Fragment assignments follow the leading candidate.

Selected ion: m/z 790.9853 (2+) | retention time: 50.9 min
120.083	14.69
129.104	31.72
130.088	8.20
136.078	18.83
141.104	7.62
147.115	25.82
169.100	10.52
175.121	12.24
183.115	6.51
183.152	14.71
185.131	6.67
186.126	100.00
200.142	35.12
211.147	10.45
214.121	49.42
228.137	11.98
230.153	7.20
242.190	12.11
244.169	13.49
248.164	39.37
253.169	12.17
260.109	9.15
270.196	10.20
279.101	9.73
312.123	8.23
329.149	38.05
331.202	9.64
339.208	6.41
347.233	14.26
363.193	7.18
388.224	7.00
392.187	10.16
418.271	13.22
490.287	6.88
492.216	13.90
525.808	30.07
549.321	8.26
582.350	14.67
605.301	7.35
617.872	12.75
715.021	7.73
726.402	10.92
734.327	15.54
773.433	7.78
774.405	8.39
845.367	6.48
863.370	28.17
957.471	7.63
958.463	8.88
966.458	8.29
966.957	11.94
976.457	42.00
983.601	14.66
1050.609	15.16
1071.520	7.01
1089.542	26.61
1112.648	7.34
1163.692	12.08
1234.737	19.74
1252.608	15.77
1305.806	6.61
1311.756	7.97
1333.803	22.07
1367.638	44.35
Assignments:
248.164: y2
129.104: y1-H2O
525.808: b9++
147.115: y1
1333.803: b12
1234.737: b11
1050.609: b9
582.350: b10++
347.233: y3
418.271: y4
617.872: b11++
253.169: b2-NH3
1163.692: b10
270.196: b2
130.088: y1-NH3
230.153: y2-H2O
490.287: b8++
1305.806: a12
339.208: internal PLQ
Plausible peptides:
  LRPLQIEEAIAVTK (99%)
PTMs: none | Formula: C71H125N19O21 | Bond coverage: 7 of 13 | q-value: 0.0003 | Neutral mass: 1579.956 Da | Residues the ladder does not order: L1-R2, P3-E8

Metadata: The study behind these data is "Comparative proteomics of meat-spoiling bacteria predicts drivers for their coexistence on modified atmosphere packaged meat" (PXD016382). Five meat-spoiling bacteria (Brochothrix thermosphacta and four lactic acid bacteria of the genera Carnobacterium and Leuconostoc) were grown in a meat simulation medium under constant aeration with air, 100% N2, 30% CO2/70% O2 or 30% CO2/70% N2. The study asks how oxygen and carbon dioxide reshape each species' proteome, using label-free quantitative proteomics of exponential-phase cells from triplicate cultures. Conditions of this sample: material: bacterial cells; medium: meat simulation medium; time: exponential growth phase. Proteolysis was carried out with trypsin. Instrument: Q Exactive HF-X (fragmentation by HCD).